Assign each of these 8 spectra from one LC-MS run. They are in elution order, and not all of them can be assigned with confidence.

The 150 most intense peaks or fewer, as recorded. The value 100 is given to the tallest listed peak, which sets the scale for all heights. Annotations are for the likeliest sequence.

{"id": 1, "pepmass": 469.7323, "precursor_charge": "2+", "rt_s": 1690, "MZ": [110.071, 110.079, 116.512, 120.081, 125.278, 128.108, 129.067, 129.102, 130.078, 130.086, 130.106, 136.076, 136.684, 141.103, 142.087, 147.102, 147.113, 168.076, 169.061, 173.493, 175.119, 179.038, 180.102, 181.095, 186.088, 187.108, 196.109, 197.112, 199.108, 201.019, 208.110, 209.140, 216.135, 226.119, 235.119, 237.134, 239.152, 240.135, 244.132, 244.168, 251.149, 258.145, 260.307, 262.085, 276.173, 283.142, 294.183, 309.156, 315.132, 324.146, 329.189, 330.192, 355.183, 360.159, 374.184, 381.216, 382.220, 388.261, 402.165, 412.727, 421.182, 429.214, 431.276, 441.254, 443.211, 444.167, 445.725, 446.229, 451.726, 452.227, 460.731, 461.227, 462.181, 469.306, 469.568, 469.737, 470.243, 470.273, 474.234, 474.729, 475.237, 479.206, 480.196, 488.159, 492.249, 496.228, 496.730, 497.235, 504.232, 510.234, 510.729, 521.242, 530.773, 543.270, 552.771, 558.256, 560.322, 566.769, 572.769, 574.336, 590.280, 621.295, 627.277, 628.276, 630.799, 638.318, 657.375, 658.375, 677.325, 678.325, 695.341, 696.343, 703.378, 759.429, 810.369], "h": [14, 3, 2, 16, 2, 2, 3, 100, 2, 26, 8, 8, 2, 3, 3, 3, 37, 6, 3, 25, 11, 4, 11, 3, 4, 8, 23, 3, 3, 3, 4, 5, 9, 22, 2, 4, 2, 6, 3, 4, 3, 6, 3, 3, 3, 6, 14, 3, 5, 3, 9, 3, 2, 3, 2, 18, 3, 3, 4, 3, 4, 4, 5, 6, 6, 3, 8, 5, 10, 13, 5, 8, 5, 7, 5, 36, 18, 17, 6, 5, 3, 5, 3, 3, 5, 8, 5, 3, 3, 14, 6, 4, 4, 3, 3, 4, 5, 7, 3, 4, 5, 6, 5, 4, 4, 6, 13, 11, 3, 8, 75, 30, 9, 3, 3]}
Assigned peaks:
- 120.081: imm(F)
- 129.102: y1-H2O
- 130.086: y1-NH3
- 130.106: y1-H2O isotope
- 147.113: y1
- 216.135: a2
- 226.119: b2-H2O
- 244.132: b2
- 276.173: y2-H2O
- 283.142: b3-H2O
- 294.183: y2
- 315.132: GQE internal
- 381.216: y3
- 382.220: y3 isotope
- 402.165: GQES internal
- 429.214: b4
- 460.731: prec-H2O++
- 461.227: prec-NH3++
- 469.737: prec++
- 470.243: prec++ isotope
- 492.249: y4-H2O
- 558.256: b5
- 621.295: y5-NH3
- 627.277: b6-H2O
- 628.276: b6-H2O isotope
- 638.318: y5
- 677.325: y6-H2O
- 695.341: y6
- 696.343: y6 isotope
Interpretation: [+27.9949]-SKGQESFK [high, 85%]
Molecular formula: C40H63N11O15
Mass error: -0.5 ppm
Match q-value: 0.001
Stretches of unproven order: S1-K2

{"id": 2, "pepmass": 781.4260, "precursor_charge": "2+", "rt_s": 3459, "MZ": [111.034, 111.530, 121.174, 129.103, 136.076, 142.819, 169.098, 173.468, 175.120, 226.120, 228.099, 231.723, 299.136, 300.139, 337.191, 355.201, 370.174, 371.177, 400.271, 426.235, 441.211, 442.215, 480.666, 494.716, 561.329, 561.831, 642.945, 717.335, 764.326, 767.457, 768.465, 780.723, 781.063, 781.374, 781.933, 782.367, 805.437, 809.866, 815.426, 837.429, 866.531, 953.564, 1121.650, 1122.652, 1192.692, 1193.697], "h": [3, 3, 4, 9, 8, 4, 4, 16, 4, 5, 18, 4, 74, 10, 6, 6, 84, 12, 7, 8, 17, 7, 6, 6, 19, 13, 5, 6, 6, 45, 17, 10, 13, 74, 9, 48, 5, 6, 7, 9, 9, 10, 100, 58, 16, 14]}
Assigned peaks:
- 169.098: AP internal
- 175.120: y1
- 228.099: b2
- 299.136: b3
- 300.139: b3 isotope
- 355.201: PASV internal
- 370.174: b4
- 371.177: b4 isotope
- 400.271: y3
- 441.211: b5
- 442.215: b5 isotope
- 561.329: y11++
- 561.831: y11++ isotope
- 767.457: y7
- 768.465: y7 isotope
- 866.531: y8
- 953.564: y9
- 1121.650: y11
- 1122.652: y11 isotope
- 1192.692: y12
- 1193.697: y12 isotope
Interpretation: [+27.9949]-AQAAAPASVPAQAPKR [high, 90%]
Molecular formula: C67H112N22O21
Mass error: +0.1 ppm
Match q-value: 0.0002
Stretches of unproven order: A1-Q2, P6-A7, P10-A13, P14-K15

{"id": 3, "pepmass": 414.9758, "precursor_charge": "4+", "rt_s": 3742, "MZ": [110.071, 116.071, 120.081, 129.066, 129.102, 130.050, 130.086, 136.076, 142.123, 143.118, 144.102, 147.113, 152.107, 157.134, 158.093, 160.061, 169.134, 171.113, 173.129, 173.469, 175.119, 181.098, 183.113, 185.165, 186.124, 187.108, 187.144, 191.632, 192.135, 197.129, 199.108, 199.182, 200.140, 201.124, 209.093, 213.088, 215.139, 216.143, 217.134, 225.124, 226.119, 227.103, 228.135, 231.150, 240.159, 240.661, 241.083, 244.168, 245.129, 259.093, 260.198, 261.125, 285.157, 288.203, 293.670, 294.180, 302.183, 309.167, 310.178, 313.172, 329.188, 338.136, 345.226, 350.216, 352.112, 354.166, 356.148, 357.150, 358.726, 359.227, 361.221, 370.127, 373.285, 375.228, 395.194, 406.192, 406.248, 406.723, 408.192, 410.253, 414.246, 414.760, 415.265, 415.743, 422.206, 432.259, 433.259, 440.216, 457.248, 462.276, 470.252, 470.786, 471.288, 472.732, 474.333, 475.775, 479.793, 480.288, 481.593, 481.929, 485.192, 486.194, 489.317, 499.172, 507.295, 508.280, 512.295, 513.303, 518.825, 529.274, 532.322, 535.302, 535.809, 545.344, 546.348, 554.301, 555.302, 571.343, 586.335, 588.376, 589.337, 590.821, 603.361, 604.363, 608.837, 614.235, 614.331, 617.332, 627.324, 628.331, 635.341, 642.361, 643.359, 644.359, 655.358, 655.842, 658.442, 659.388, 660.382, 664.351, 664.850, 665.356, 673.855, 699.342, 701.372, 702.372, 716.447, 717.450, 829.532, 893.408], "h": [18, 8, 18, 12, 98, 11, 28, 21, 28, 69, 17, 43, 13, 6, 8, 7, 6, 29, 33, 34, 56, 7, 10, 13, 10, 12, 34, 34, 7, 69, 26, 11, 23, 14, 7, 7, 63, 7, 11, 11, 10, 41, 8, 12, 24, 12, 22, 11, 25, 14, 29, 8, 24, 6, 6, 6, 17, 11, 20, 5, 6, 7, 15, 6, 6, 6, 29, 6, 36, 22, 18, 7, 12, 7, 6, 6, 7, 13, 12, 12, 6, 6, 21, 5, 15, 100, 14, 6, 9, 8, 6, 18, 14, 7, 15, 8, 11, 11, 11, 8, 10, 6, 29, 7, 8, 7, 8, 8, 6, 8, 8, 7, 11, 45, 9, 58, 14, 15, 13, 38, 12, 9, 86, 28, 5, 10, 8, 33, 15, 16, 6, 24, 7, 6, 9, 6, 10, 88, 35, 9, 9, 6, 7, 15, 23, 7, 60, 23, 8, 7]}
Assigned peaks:
- 158.093: y1-NH3
- 175.119: y1
- 187.144: a2
- 197.129: b2-H2O
- 215.139: b2
- 216.143: b2 isotope
- 293.670: y4-NH3++
- 294.180: b3-H2O
- 302.183: y4++
- 338.136: PEE-H2O internal
- 350.216: y5-NH3++
- 356.148: PEE internal
- 357.150: PEE internal isotope
- 358.726: y5++
- 359.227: y5++ isotope
- 361.221: y2
- 470.786: y7-H2O++
- 471.288: y7-H2O++ isotope
- 479.793: y7++
- 481.593: y11+++
- 481.929: y11+++ isotope
- 485.192: PEEE internal
- 486.194: PEEE internal isotope
- 489.317: y3
- 535.302: y8-H2O++
- 586.335: y4-NH3
- 603.361: y4
- 604.363: y4 isotope
- 608.837: y9++
- 614.235: PEEEE internal
- 664.351: y10-H2O++
- 664.850: y10-H2O++ isotope
- 665.356: y10-H2O++ 2nd isotope
- 716.447: y5
- 717.450: y5 isotope
- 829.532: y6
Interpretation: LTPEEEEILNKK[+58.0055]R [moderate, 70%]

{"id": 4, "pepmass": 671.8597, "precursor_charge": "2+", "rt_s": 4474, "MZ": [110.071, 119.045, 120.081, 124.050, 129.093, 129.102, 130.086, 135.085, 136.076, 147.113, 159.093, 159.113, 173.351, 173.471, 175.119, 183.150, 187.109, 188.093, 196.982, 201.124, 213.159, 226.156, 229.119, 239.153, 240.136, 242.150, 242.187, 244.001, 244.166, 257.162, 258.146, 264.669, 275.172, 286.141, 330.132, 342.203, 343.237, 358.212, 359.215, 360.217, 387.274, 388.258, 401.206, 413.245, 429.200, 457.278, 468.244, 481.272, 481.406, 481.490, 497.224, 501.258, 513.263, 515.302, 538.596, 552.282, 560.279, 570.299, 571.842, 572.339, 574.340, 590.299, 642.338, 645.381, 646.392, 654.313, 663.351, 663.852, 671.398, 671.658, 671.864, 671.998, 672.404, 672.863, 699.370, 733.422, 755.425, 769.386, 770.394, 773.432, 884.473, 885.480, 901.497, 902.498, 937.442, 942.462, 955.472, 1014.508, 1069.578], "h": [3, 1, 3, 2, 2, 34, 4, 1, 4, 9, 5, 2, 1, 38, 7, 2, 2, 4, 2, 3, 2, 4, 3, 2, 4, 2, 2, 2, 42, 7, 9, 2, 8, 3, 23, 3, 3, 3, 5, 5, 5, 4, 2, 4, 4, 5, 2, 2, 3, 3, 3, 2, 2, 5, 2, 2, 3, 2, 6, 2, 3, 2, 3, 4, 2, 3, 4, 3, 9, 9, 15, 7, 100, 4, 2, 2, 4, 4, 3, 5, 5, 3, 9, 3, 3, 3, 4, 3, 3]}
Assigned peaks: nothing assigned
Interpretation: no peptide assigned

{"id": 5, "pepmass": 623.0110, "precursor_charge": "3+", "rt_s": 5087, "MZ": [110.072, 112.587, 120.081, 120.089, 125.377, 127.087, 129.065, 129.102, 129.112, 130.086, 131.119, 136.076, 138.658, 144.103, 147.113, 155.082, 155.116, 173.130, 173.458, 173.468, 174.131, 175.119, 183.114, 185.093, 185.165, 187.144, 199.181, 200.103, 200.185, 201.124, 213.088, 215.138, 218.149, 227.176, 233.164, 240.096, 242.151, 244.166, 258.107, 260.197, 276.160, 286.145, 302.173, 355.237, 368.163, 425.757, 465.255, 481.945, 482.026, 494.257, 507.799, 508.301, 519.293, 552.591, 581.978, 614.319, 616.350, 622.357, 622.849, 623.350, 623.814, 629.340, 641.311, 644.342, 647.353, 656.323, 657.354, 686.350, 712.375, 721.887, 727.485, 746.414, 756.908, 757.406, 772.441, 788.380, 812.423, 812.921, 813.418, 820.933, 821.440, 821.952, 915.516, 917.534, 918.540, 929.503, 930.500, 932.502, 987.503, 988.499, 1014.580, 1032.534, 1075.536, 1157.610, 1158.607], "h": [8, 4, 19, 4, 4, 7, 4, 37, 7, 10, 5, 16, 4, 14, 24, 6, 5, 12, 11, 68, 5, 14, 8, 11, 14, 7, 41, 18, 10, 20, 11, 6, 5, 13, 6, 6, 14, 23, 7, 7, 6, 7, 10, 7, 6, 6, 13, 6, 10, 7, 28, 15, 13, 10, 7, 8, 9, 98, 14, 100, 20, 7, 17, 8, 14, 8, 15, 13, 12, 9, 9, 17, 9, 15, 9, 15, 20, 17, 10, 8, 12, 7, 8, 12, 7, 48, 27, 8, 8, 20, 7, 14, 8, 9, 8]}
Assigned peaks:
- 129.102: y1-H2O
- 130.086: y1-NH3
- 147.113: y1
- 199.181: a2
- 200.185: a2 isotope
- 227.176: b2
- 244.166: y2
- 355.237: b3
- 465.255: y8++
- 657.354: y12++
- 712.375: b13++
- 756.908: y14++
- 757.406: y14++ isotope
- 812.423: b15++
- 812.921: b15++ isotope
- 813.418: b15++ 2nd isotope
- 820.933: y15++
- 821.440: b8-H2O
- 929.503: y8
- 930.500: y8 isotope
- 1157.610: y10
- 1158.607: y10 isotope
Interpretation: LLQAQGVEVPSK[+58.0055]DSLPK [moderate, 65%]

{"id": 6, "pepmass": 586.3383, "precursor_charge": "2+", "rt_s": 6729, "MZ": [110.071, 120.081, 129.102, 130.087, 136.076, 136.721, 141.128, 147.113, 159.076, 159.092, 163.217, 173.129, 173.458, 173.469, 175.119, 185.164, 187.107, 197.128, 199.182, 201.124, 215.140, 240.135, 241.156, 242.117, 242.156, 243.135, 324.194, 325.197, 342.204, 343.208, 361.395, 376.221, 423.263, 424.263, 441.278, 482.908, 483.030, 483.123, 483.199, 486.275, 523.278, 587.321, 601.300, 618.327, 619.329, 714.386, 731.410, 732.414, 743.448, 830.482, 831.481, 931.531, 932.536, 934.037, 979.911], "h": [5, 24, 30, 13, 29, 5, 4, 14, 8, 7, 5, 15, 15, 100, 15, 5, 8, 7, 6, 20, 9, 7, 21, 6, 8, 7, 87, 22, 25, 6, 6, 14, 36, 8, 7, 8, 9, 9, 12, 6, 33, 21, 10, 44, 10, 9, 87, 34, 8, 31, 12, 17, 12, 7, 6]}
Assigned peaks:
- 129.102: y1-H2O
- 130.087: y1-NH3
- 147.113: y1
- 173.129: TV-CO internal
- 197.128: LT-H2O internal
- 201.124: TV internal
- 215.140: LT internal
- 241.156: b2
- 242.156: b2 isotope
- 324.194: b3-H2O
- 325.197: b3-H2O isotope
- 342.204: b3
- 343.208: b3 isotope
- 376.221: y3
- 423.263: b4-H2O
- 424.263: b4-H2O isotope
- 441.278: b4
- 486.275: y4-H2O
- 601.300: y5-NH3
- 618.327: y5
- 619.329: y5 isotope
- 714.386: y6-NH3
- 731.410: y6
- 732.414: y6 isotope
- 830.482: y7
- 831.481: y7 isotope
- 931.531: y8
- 932.536: y8 isotope
Interpretation: [+27.9949]-VLTVINQTQK [high, 90%]
Molecular formula: C51H90N14O17
Mass error: +1.0 ppm
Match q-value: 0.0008
Stretches of unproven order: V1-L2, N6-Q7, T8-Q9

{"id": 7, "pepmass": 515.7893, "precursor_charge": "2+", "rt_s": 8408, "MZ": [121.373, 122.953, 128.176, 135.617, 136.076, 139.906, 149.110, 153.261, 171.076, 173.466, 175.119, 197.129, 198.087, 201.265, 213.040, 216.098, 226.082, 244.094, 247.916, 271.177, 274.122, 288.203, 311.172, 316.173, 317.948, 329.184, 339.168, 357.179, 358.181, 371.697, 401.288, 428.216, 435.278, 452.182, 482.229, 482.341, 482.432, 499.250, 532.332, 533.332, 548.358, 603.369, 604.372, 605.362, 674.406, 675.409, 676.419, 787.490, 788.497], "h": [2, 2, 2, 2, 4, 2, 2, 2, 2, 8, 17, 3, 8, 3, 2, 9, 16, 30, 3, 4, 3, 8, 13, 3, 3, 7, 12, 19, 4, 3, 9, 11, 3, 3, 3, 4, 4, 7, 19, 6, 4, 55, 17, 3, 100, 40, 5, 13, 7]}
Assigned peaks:
- 175.119: y1
- 216.098: a2
- 226.082: b2-H2O
- 244.094: b2
- 271.177: y2-NH3
- 274.122: AAM internal
- 288.203: y2
- 316.173: AML internal
- 329.184: a3
- 339.168: b3-H2O
- 357.179: b3
- 358.181: b3 isotope
- 401.288: y3
- 428.216: b4
- 482.229: b5-NH3
- 499.250: b5
- 532.332: y4
- 533.332: y4 isotope
- 603.369: y5
- 604.372: y5 isotope
- 674.406: y6
- 675.409: y6 isotope
- 787.490: y7
- 788.497: y7 isotope
Interpretation: [+27.9949]-NTLAAMLIR [high, 90%]
Molecular formula: C44H79N13O13S
Mass error: -0.1 ppm
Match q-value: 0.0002
Stretches of unproven order: N1-T2

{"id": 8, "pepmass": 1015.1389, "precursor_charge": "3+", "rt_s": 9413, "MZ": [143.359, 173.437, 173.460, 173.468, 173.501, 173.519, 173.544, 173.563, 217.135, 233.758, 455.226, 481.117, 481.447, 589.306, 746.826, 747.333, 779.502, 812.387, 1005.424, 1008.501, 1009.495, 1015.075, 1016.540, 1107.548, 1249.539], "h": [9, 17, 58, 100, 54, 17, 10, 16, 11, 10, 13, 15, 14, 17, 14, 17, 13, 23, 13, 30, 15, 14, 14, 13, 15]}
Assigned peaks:
- 455.226: b7++
- 589.306: y5
- 746.826: y12++
- 747.333: y12++ isotope
- 812.387: b6
- 1005.424: y8
- 1008.501: b8
- 1107.548: b9
Interpretation: SFIK[+58.0055]DYPVVSIEDPFDQDDWGAWQK [very low, 35%]

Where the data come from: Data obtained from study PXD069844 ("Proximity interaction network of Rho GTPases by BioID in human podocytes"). This sample is of Homo sapiens origin. Conditions of this sample: material: immortalized podocytes, streptavidin pulldown; treatment: BioID bait Cdc42; genotype: wild type. The enzyme used for digestion was trypsin. Tandem mass spectra were obtained on Orbitrap Fusion.